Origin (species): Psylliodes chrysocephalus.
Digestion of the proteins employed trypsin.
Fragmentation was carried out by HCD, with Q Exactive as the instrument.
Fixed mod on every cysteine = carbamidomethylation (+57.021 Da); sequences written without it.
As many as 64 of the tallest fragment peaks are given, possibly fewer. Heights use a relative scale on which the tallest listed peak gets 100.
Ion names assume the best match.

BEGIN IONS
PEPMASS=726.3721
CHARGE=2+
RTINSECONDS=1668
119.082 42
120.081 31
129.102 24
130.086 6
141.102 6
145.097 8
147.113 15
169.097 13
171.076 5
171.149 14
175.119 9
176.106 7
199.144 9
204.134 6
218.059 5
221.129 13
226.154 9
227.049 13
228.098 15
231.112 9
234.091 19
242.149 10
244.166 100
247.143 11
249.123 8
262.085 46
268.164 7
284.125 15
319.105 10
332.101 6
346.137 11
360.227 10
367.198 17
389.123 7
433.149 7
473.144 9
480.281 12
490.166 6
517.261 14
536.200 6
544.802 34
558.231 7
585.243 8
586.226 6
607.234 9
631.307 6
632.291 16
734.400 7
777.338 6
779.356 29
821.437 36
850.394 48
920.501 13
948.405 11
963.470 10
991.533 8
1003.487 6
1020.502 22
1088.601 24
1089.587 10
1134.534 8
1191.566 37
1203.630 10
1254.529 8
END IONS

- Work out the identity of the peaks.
  147.113 is y1; 734.400 is y7; 821.437 is y8; 920.501 is y9; 991.533 is y10; 1088.601 is y11; 544.802 is y11²⁺; 1203.630 is y12; 249.123 is b2; 631.307 is b6; 129.102 is y1-H2O; 130.086 is y1-NH3; 231.112 is b2-H2O; 346.137 is b3-H2O; 221.129 is a2; 268.164 is int(PAV); 284.125 is int(DPA); 120.081 is Imm-F

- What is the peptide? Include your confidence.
  FTDPAVSQSASTIK - firm, 99%
Likely also present: TCGNGLAFDASDPK, 2+, precursor 726.83. Ions: 244.166 is y2; 262.085 is b2; 319.105 is b3; 433.149 is b4; 517.261 is y5; 632.291 is y6; 779.356 is y7; 850.394 is y8; 1020.502 is y10; 1134.534 is y11; 1191.566 is y12